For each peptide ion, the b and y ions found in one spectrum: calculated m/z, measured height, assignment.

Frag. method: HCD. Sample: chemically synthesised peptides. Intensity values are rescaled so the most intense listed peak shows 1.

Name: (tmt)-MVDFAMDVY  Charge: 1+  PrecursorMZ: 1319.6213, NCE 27
BEGIN PEAKS
> 361.211, 0.080 <b1>
> 460.279, 0.120 <b2>
> 575.306, 0.410 <b3>
> 722.374, 0.220 <b4>
> 793.412, 0.380 <b5>
> 924.452, 0.260 <b6>
> 1039.479, 1.000 <b7>
> 1138.547, 0.630 <b8>
END PEAKS

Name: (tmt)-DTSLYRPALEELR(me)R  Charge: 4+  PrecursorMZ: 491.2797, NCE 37
BEGIN PEAKS
> 175.119, 0.390 <y1>
> 229.664, 1.000 <y3^2+>
> 294.185, 0.280 <y4^2+>
> 333.198, 0.060 <y8^3+>
> 345.197, 0.160 <b1>
> 345.236, 0.010 <y2>
> 358.706, 0.030 <y5^2+>
> 415.248, 0.050 <y6^2+>
> 439.586, 0.020 <y10^3+>
> 446.245, 0.110 <b2>
> 450.767, 0.090 <y7^2+>
> 458.320, 0.030 <y3>
> 483.266, 0.210 <b6^2+>
> 499.293, 0.860 <y8^2+>
> 506.291, 0.040 <y12^3+>
> 533.277, 0.390 <b3>
> 539.974, 0.260 <y13^3+>
> 567.311, 0.300 <b8^2+>
> 596.667, 0.130 <b13^3+>
> 623.853, 0.180 <b9^2+>
> 646.361, 0.280 <b4>
> 658.875, 0.020 <y10^2+>
> 688.375, 0.320 <b10^2+>
> 716.405, 0.020 <y5>
> 752.896, 0.370 <b11^2+>
> 758.933, 0.040 <y12^2+>
> 809.424, 0.110 <b5>
> 997.579, 0.010 <y8>
END PEAKS

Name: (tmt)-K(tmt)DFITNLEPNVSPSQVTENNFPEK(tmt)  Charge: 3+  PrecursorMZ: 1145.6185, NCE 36
BEGIN PEAKS
> 351.731, 0.130 <b2^2+>
> 376.276, 0.240 <y1>
> 425.265, 0.060 <b3^2+>
> 481.807, 0.080 <b4^2+>
> 505.318, 0.040 <y2>
> 532.331, 0.080 <b5^2+>
> 587.428, 0.080 <b1>
> 589.353, 0.450 <b6^2+>
> 602.371, 1.000 <y3>
> 645.895, 0.300 <b7^2+>
> 702.455, 0.180 <b2>
> 710.416, 0.750 <b8^2+>
> 749.440, 0.260 <y4>
> 758.942, 0.080 <b9^2+>
> 809.917, 0.020 <y12^2+>
> 815.964, 0.190 <b10^2+>
> 849.523, 0.110 <b3>
> 863.482, 0.140 <y5>
> 865.498, 0.080 <b11^2+>
> 909.014, 0.060 <b12^2+>
> 962.608, 0.150 <b4>
> 977.525, 0.180 <y6>
> 1008.515, 0.020 <y16^2+>
> 1063.655, 0.070 <b5>
> 1065.086, 0.010 <b15^2+>
> 1106.568, 0.100 <y7>
> 1177.698, 0.220 <b6>
> 1207.616, 0.290 <y8>
> 1290.782, 0.190 <b7>
> 1306.684, 0.110 <y9>
> 1419.825, 0.500 <b8>
> 1434.743, 0.020 <y10>
> 1521.775, 0.020 <y11>
> 1618.827, 0.110 <y12>
> 1630.921, 0.040 <b10>
> 1705.859, 0.030 <y13>
> 1729.989, 0.020 <b11>
> 1817.021, 0.010 <b12>
END PEAKS

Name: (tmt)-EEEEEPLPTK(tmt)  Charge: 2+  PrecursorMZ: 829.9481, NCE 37
BEGIN PEAKS
> 359.213, 0.210 <b1>
> 376.276, 0.270 <y1>
> 477.323, 0.060 <y2>
> 488.255, 0.190 <b2>
> 574.376, 1.000 <y3>
> 617.298, 0.250 <b3>
> 687.460, 0.070 <y4>
> 746.341, 0.390 <b4>
> 784.513, 0.400 <y5>
> 875.383, 0.580 <b5>
> 913.556, 0.050 <y6>
> 972.436, 0.250 <b6>
> 1042.598, 0.040 <y7>
> 1085.520, 0.250 <b7>
> 1171.641, 0.030 <y8>
> 1283.620, 0.030 <b9>
> 1300.683, 0.030 <y9>
END PEAKS

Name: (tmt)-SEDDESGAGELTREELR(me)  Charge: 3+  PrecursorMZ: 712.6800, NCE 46
BEGIN PEAKS
> 189.135, 1.000 <y1>
> 216.134, 0.060 <y3^2+>
> 302.219, 0.720 <y2>
> 317.202, 0.210 <b1>
> 358.706, 0.040 <y5^2+>
> 409.230, 0.040 <y6^2+>
> 431.261, 0.130 <y3>
> 446.245, 0.260 <b2>
> 465.772, 0.120 <y7^2+>
> 558.804, 0.020 <y9^2+>
> 560.304, 0.160 <y4>
> 561.272, 0.430 <b3>
> 622.833, 0.020 <y11^2+>
> 666.349, 0.080 <y12^2+>
> 676.299, 0.780 <b4>
> 730.871, 0.070 <y13^2+>
> 788.384, 0.070 <y14^2+>
> 788.868, 0.040 <b13^2+>
> 805.341, 0.190 <b5>
> 845.898, 0.020 <y15^2+>
> 892.373, 0.080 <b6>
> 917.911, 0.010 <b15^2+>
> 949.395, 0.180 <b7>
> 1020.432, 0.050 <b8>
> 1077.453, 0.050 <b9>
> 1206.496, 0.050 <b10>
END PEAKS

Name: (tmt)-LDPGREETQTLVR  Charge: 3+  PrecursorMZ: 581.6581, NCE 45
BEGIN PEAKS
> 175.119, 0.670 <y1>
> 274.187, 0.050 <y2>
> 343.254, 0.210 <b1>
> 384.732, 0.010 <b5^2+>
> 387.271, 0.040 <y3>
> 458.281, 1.000 <b2>
> 488.319, 0.060 <y4>
> 513.775, 0.030 <b7^2+>
> 564.298, 0.040 <b8^2+>
> 566.309, 0.010 <y9^2+>
> 594.820, 0.010 <y10^2+>
> 612.355, 0.050 <b4>
> 616.378, 0.060 <y5>
> 628.328, 0.050 <b9^2+>
> 643.347, 0.350 <y11^2+>
> 678.852, 0.020 <b10^2+>
> 717.425, 0.120 <y6>
> 846.468, 0.080 <y7>
> 975.511, 0.100 <y8>
> 1127.589, 0.020 <b8>
END PEAKS

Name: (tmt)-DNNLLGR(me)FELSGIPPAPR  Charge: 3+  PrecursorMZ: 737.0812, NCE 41
BEGIN PEAKS
> 172.108, 0.210 <y3^2+>
> 175.119, 0.260 <y1>
> 220.634, 0.020 <y4^2+>
> 269.161, 0.130 <y5^2+>
> 272.172, 0.330 <y2>
> 343.209, 0.020 <y3>
> 345.197, 0.330 <b1>
> 440.262, 0.270 <y4>
> 454.272, 0.080 <y9^2+>
> 459.240, 0.190 <b2>
> 513.798, 0.050 <b7^2+>
> 537.314, 0.960 <y5>
> 573.283, 0.670 <b3>
> 650.398, 0.060 <y6>
> 651.854, 0.170 <b9^2+>
> 686.367, 0.520 <b4>
> 705.896, 0.030 <y13^2+>
> 707.420, 0.150 <y7>
> 751.912, 0.180 <b11^2+>
> 762.438, 0.040 <y14^2+>
> 780.423, 1.000 <b12^2+>
> 794.452, 0.350 <y8>
> 799.451, 0.330 <b5>
> 836.965, 0.270 <b13^2+>
> 856.473, 0.210 <b6>
> 876.002, 0.050 <y16^2+>
> 885.491, 0.060 <b14^2+>
> 907.536, 0.230 <y9>
> 933.023, 0.210 <y17^2+>
> 934.017, 0.100 <b15^2+>
> 969.536, 0.030 <b16^2+>
> 1018.062, 0.060 <b17^2+>
> 1036.579, 0.110 <y10>
> 1183.647, 0.190 <y11>
> 1559.838, 0.040 <b12>
> 1672.922, 0.020 <b13>
END PEAKS

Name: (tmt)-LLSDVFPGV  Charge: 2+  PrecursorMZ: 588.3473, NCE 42
BEGIN PEAKS
> 175.108, 0.030 <y2>
> 272.160, 0.460 <y3>
> 343.254, 0.160 <b1>
> 456.338, 0.100 <b2>
> 543.370, 0.040 <b3>
> 658.397, 1.000 <b4>
> 757.466, 0.210 <b5>
> 904.534, 0.040 <b6>
END PEAKS

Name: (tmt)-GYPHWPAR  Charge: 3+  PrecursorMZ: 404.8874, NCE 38
BEGIN PEAKS
> 175.119, 0.320 <y1>
> 246.156, 0.040 <y2>
> 287.192, 0.190 <b1>
> 333.677, 0.010 <y5^2+>
> 342.687, 0.020 <b4^2+>
> 343.209, 0.370 <y3>
> 450.255, 1.000 <b2>
> 529.288, 0.150 <y4>
> 547.308, 0.060 <b3>
> 666.347, 0.040 <y5>
> 684.367, 0.070 <b4>
END PEAKS

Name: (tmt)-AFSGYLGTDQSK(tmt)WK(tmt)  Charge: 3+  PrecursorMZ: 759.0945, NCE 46
BEGIN PEAKS
> 301.207, 1.000 <b1>
> 376.276, 0.710 <y1>
> 448.276, 0.410 <b2>
> 503.826, 0.030 <y4^2+>
> 535.308, 0.340 <b3>
> 562.355, 0.400 <y2>
> 567.855, 0.080 <y5^2+>
> 592.329, 0.600 <b4>
> 704.403, 0.020 <y8^2+>
> 755.393, 0.380 <b5>
> 857.464, 0.020 <b12^2+>
> 868.477, 0.100 <b6>
> 919.613, 0.030 <y3>
> 925.498, 0.060 <b7>
> 1006.645, 0.030 <y4>
> 1026.546, 0.020 <b8>
> 1134.703, 0.020 <y5>
> 1141.573, 0.080 <b9>
> 1249.730, 0.020 <y6>
> 1407.800, 0.020 <y8>
END PEAKS

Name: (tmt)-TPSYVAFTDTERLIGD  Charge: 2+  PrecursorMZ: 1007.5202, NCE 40
BEGIN PEAKS
> 331.218, 1.000 <b1>
> 515.303, 0.180 <b3>
> 573.336, 0.280 <y5>
> 678.366, 0.350 <b4>
> 702.378, 0.080 <y6>
> 777.434, 0.320 <b5>
> 799.407, 0.110 <b12^2+>
> 803.426, 0.690 <y7>
> 848.472, 0.290 <b6>
> 918.453, 0.070 <y8>
> 995.540, 0.120 <b7>
> 1019.500, 0.090 <y9>
> 1166.569, 0.100 <y10>
> 1211.615, 0.110 <b9>
> 1237.606, 0.200 <y11>
> 1336.674, 0.130 <y12>
> 1499.738, 0.050 <y13>
> 1586.770, 0.060 <y14>
> 1683.822, 0.200 <y15>
END PEAKS